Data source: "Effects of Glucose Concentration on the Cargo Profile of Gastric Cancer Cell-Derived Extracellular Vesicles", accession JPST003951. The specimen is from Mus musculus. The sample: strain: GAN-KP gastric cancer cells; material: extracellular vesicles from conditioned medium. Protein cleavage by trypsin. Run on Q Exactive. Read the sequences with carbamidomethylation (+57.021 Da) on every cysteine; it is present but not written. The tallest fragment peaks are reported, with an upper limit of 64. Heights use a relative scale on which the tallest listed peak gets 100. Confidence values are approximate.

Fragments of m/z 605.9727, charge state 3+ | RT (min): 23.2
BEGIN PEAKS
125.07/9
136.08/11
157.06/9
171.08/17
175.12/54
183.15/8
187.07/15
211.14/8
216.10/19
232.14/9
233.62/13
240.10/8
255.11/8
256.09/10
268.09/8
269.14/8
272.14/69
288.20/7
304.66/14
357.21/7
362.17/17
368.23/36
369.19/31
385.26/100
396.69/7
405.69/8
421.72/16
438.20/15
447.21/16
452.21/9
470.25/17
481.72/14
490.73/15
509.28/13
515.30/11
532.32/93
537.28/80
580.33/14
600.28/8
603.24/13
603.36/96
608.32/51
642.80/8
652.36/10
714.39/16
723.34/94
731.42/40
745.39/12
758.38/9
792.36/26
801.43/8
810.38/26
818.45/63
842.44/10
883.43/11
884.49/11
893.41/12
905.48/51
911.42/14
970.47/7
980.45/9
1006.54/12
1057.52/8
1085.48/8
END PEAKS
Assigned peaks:
175.12: y1
183.15: int PL-CO
187.07: int AD
211.14: int PL
216.10: int SQ
233.62: b4²⁺
255.11: b2-NH3
269.14: b5²⁺
272.14: b2
288.20: y2
304.66: b6²⁺
362.17: b7²⁺
368.23: y3-NH3
369.19: b3
385.26: y3
396.69: b8-H2O²⁺
405.69: b8²⁺
447.21: b9-H2O²⁺
452.21: int PPAAD
490.73: b10-H2O²⁺
509.28: a5
515.30: y4-NH3
532.32: y4
537.28: b5
603.36: y5
608.32: b6
642.80: b13²⁺
714.39: y6-NH3
723.34: b7
731.42: y6
792.36: b8-H2O
801.43: y7-NH3
810.38: b8
818.45: y7
883.43: a9
893.41: b9-H2O
905.48: y8
911.42: b9
980.45: b10-H2O
1006.54: y9
1085.48: b11
Hits:
  RDPPAADSTSSQAFPLR (0.99)
Mods: none
Calculated monoisotopic mass: 1814.8911 Da
Bond coverage: 15 of 16
From protein: Gag protein (Q6YIY0)
Organism: Mus musculus
Precursor neutral mass: 1814.896 Da